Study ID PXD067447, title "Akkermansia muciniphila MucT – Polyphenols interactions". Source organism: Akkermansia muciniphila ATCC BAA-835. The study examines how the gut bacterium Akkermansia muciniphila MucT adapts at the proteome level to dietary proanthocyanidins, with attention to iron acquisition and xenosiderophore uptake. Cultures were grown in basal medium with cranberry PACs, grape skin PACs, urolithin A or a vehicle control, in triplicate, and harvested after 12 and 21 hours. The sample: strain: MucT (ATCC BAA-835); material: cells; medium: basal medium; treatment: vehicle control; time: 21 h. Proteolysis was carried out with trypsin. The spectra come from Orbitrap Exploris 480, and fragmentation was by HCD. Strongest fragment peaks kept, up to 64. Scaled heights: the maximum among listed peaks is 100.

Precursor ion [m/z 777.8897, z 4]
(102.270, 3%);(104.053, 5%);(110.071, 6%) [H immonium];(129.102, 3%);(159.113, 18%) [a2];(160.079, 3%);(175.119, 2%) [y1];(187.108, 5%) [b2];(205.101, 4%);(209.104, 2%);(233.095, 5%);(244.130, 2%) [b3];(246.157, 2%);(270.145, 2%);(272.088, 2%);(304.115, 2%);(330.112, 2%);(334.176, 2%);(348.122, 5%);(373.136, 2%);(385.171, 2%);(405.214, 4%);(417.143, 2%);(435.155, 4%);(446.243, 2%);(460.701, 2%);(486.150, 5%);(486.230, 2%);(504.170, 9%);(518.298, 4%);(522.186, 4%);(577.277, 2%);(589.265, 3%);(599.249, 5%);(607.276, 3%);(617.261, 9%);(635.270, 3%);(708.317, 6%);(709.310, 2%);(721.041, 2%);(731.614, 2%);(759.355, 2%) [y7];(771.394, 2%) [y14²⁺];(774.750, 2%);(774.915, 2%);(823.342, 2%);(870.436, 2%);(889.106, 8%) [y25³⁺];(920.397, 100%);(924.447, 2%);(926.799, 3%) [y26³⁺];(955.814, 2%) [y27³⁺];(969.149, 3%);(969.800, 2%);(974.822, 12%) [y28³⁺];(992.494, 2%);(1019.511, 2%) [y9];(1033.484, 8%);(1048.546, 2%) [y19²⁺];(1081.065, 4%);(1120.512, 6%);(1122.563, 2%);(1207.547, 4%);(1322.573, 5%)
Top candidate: SVGSLGGGNHFIEIAQGKEHAFLCIHSGSR, probability 90%
Modifications: none; Mass error: -2.0 ppm; Explained intensity: 20%; Bonds covered: 9 of 29; Source protein: 3'-phosphate/5'-hydroxy nucleic acid ligase (Amuc_0909, B2UQK6); Protein's organism: Akkermansia muciniphila; Observed mass: 3107.530 Da; Residues whose order the peaks leave open: S1-V2, G6-F11, I12-Q16, G17-A21, F22-L23, C24-S29
Probable second peptide in the scan: MTDSSIPDMMAEAR (2+, m/z 777.83): 233.095 is b2 | 246.157 is y2 | 348.122 is b3 | 435.155 is b4 | 522.186 is b5 | 577.277 is y5 | 635.270 is b6 | 708.317 is y6 | 823.342 is y7 | 920.397 is y8 | 1033.484 is y9 | 1120.512 is y10 | 1207.547 is y11 | 1322.573 is y12